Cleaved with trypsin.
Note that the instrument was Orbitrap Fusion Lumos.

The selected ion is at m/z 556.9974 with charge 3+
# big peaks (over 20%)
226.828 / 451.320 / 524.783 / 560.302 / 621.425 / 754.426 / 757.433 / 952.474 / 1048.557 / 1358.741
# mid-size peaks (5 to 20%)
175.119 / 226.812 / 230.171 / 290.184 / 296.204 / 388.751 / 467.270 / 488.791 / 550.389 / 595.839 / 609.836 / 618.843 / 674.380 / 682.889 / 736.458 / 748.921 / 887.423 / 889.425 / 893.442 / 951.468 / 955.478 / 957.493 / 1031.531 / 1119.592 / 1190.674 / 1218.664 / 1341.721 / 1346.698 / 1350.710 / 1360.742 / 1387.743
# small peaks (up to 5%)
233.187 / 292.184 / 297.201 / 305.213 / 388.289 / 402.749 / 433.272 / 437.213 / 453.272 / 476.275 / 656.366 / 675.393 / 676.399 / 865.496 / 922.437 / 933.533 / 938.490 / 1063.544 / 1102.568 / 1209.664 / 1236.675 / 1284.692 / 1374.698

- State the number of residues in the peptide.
  It has 9 residues.

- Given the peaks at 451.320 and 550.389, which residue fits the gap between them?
  Gap of 99.069 observed, consistent with residue mass 99.068 for valine (V).

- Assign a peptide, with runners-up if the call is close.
  (tmtpro)-RETLEDAVK(tmtpro)
Certainty: almost certain

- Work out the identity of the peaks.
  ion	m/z
tag ion	305.21
b4++	402.75
y1	451.32
b5++	467.27
b6++	524.78
y2	550.39
b7++	560.30
y8-H2O++	595.84
b8++	609.84
y3	621.43
b3-NH3	674.38
y4	736.46
y5	865.50
b5	933.53
b6-NH3	1031.53
b6	1048.56
b7-NH3	1102.57
b7	1119.59
a8	1190.67
b8	1218.66

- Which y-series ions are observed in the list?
  y1, y2, y3, y4 and y5.

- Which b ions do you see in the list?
  b4, b5, b6, b7 and b8.